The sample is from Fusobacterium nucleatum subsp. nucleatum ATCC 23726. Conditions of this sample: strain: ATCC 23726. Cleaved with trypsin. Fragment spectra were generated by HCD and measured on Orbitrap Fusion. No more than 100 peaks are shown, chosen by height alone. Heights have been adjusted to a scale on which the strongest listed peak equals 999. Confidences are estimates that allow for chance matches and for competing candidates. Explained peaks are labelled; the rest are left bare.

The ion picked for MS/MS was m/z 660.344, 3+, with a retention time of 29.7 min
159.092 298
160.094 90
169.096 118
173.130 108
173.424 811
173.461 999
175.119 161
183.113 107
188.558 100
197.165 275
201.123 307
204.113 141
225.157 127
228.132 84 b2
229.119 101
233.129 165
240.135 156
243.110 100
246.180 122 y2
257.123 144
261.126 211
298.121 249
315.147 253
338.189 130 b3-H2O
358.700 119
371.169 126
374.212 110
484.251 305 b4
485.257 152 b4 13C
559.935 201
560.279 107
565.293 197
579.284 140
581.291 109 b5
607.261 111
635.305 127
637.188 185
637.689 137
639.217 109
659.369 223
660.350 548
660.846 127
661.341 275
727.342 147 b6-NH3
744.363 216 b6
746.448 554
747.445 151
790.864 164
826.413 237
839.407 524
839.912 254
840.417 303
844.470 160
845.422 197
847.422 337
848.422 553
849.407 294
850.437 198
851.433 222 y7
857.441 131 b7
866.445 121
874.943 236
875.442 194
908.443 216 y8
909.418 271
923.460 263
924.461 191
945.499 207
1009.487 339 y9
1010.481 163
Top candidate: INQQPYILTGTDM[Oxidation]IEVK
Assignment confidence: 90%
Modifications: oxidation on M13
Calculated monoisotopic mass: 1978.0081 Da
Explained intensity: 14%
Cleavages seen: 9 of 16
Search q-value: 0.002
From protein: Efflux ABC transporter, permease protein (HMPREF0397_0848, D5RCB3)
Residues: 101-117
Taxon: Fusobacterium nucleatum